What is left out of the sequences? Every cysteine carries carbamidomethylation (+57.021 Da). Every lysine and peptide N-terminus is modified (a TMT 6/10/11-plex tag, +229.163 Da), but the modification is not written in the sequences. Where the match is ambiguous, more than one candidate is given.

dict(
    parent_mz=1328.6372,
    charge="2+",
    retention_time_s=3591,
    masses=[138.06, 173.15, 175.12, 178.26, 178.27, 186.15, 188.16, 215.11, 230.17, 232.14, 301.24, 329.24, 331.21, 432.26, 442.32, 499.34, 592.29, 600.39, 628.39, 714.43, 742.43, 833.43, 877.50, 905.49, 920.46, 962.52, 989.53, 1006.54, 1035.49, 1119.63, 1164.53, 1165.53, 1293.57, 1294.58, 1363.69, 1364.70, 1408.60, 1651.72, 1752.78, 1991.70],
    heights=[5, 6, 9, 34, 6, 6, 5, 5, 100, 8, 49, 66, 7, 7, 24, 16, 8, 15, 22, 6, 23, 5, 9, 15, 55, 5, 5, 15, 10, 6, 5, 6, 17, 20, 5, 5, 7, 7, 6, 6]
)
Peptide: VLGENYTLEDEEDSQICTVGR [secure, 99%]
Formula: C108[13C]4H179N28[15N]O43S
Monoisotopic mass: 2655.2537 Da
Share of listed intensity explained: 86%
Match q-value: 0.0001
Protein match: 116 kDa U5 small nuclear ribonucleoprotein component (Eftud2, G3HLL4)
Neutral mass: 2655.260 Da
Order taken from the database: Q15-I16
Fragment ions: 175.12 y1, 215.11 y2-NH3, 230.17 tag ion, 232.14 y2, 301.24 a1, 329.24 b1, 331.21 y3, 432.26 y4, 442.32 b2, 499.34 b3, 592.29 y5, 600.39 a4, 628.39 b4, 714.43 a5, 742.43 b5, 833.43 y7, 877.50 a6, 905.49 b6, 920.46 y8, 1006.54 b7, 1035.49 y9, 1119.63 b8, 1164.53 y10, 1165.53 y10 13C, 1293.57 y11, 1294.58 y11 13C, 1363.69 b10, 1364.70 b10 13C, 1408.60 y12

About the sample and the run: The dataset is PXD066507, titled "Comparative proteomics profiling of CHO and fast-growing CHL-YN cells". This sample is of Cricetulus griseus origin. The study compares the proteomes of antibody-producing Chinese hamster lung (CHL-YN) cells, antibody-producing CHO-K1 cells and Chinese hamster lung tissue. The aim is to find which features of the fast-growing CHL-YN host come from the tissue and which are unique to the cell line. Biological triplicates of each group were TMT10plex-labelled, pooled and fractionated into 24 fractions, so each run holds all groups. Peptides were produced with trypsin as the protease. The mass spectrometer used was Orbitrap Fusion Lumos, with HCD as the fragmentation method.